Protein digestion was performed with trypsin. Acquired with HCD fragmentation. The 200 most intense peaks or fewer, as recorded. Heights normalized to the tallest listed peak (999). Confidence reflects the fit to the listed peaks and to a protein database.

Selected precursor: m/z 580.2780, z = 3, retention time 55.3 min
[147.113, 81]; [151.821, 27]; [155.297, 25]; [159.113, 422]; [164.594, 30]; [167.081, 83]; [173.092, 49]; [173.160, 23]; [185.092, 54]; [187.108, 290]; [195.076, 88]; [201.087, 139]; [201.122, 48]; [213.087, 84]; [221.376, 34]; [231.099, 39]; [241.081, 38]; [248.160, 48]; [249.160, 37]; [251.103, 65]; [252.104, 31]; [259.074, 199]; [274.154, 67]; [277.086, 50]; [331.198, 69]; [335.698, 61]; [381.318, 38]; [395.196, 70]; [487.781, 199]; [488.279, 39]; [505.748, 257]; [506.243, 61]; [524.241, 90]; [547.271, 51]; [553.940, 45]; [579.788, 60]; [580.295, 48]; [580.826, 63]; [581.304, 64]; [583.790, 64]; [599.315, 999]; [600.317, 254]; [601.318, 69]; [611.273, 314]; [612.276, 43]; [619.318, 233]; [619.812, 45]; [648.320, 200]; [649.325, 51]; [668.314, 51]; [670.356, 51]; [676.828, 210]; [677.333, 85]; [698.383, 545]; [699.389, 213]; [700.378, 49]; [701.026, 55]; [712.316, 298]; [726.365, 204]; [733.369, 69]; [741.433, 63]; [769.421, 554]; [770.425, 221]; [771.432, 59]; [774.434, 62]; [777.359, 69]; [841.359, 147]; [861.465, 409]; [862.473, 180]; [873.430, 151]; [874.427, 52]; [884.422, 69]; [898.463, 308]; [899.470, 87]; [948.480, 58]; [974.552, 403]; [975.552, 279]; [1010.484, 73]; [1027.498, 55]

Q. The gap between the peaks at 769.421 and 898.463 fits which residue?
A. Observed 129.042, residue mass 129.043, matched to glutamate (E).

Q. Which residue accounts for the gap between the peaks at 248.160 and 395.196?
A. gap=147.036; residue=methionine (M) with oxidation; residue mass=147.035

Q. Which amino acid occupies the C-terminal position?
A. Lysine, K.

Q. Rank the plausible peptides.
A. IRDVDVAEETSEM(ox)TK - 0.99

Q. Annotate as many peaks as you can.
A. 147.113 y1, 173.092 AE-CO internal, 201.087 AE internal, 213.087 ET-H2O internal, 231.099 ET internal, 248.160 y2, 259.074 EM(ox)-H2O internal, 277.086 EM(ox) internal, 331.198 y3-CH4SO, 395.196 y3, 505.748 b9-NH3^2+, 524.241 y4, 547.271 y5-CH4SO, 599.315 b5, 600.317 b5 M+1, 601.318 b5 M+2, 611.273 y5, 612.276 y5 M+1, 648.320 y6-CH4SO, 649.325 y6-CH4SO M+1, 698.383 b6, 699.389 b6 M+1, 712.316 y6, 769.421 b7, 770.425 b7 M+1, 771.432 b7 M+2, 777.359 y7-CH4SO, 841.359 y7, 898.463 b8, 899.470 b8 M+1, 1010.484 b9-NH3, 1027.498 b9